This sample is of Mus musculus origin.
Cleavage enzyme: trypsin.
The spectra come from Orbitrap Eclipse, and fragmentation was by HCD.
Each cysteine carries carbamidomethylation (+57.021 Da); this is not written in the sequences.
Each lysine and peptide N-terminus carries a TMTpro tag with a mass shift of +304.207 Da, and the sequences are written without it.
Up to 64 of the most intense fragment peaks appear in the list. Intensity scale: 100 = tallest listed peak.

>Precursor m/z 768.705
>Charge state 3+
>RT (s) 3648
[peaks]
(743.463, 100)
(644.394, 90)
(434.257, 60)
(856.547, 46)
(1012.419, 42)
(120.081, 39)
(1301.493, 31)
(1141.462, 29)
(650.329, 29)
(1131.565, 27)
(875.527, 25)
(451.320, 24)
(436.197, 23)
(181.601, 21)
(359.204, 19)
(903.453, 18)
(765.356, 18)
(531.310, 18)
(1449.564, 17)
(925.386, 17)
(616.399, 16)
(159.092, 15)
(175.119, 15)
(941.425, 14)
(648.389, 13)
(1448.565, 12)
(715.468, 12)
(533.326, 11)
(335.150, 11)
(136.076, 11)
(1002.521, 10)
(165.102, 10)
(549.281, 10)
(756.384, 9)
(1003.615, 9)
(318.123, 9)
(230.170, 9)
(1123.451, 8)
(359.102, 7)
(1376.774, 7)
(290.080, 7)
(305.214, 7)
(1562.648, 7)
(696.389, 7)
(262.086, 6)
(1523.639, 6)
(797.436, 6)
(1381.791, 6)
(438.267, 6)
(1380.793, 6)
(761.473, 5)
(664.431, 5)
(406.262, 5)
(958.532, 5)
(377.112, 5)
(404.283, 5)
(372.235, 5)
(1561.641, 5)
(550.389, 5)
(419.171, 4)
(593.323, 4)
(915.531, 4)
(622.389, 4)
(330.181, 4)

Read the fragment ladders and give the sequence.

The precursor, m/z 768.705 with charge state 3+, has neutral mass 2303.093 Da.

The y ions, taken from the C-terminus, build up from water plus a proton (19.018):
y1 175.119: +156.101 = R
y2 335.150: +160.031 = C(+57.02)
y3 436.197: +101.047 = T
y4 549.281: +113.084 = L/I
y5 650.329: +101.048 = T
y6 765.356: +115.027 = D
y7 925.386: +160.030 = C(+57.02)
y8 1012.419: +87.033 = S
y9 1141.462: +129.043 = E
y10 1301.493: +160.031 = C(+57.02)
y11 1448.565: +147.072 = F
y12 1561.641: +113.076 = L/I
Taking the last y ion from MH+ leaves 742.46 = a stretch of undetermined residues

b series read N-terminus first; origin at a proton (1.007):
b1 434.257: +433.250 = E with the terminal +304.21
b2 531.310: +97.053 = P
b3 644.394: +113.084 = L/I
b4 743.463: +99.069 = V
b5 856.547: +113.084 = L/I
b6 1003.615: +147.068 = F

Peptide match EPLVLFCESCDTLTCR; calc. mass 2303.092 Da. Telling L from I takes more than these masses.

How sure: confident
Peak labels:
175.119	y1 +R
335.150	y2 +C
436.197	y3 +T
549.281	y4 +L
650.329	y5 +T
765.356	y6 +D
925.386	y7 +C
1012.419	y8 +S
1141.462	y9 +E
1301.493	y10 +C
1448.565	y11 +F
1561.641	y12 +L
434.257	b1 +E
531.310	b2 +P
644.394	b3 +L
743.463	b4 +V
856.547	b5 +L
1003.615	b6 +F
318.123	y2-NH3
419.171	y3-NH3
1123.451	y9-H2O
406.262	a1
616.399	a3
715.468	a4
262.086	int. TC
290.080	int. CE
359.102	int. CES-H2O
377.112	int. CES
120.081	imm(F)
305.214	intact tag
1449.564	y11 13C
1562.648	y12 13C